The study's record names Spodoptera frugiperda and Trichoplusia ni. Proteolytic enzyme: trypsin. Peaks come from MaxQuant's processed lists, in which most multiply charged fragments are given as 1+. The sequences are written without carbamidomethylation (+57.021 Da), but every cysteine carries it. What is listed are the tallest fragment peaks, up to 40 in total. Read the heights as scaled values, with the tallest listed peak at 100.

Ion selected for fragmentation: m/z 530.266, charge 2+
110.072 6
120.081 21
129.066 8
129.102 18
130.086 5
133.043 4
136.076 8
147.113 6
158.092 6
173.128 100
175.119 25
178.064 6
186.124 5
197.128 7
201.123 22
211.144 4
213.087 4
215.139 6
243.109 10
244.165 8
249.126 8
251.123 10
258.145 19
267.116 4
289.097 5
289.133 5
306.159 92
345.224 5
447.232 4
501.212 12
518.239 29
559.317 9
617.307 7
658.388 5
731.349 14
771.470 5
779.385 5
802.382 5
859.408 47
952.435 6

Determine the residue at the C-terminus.
R, that is, arginine.

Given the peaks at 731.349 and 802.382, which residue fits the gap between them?
The difference is 71.033, which corresponds to alanine (A), residue mass 71.037.

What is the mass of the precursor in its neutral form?
1058.517 Da, i.e. (m/z − 1.00728) × 2.

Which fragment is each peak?
175.12 (y(1)) | 306.16 (y(2)) | 518.24 (y(4)) | 617.31 (y(5)) | 731.35 (y(6)) | 802.38 (y(7)) | 859.41 (y(8)) | 201.12 (b(2)) | 258.15 (b(3)) | 158.09 (y(1)-NH3) | 289.13 (y(2)-NH3) | 501.21 (y(4)-NH3) | 173.13 (a(2)) | 129.07 (int. GA) | 197.13 (int. VP) | 213.09 (int. PD) | 243.11 (int. GAN)

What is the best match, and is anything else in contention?
SLGANVPDMR
Confidence: secure

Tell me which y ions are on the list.
y1, y2, y4, y5, y6, y7 and y8.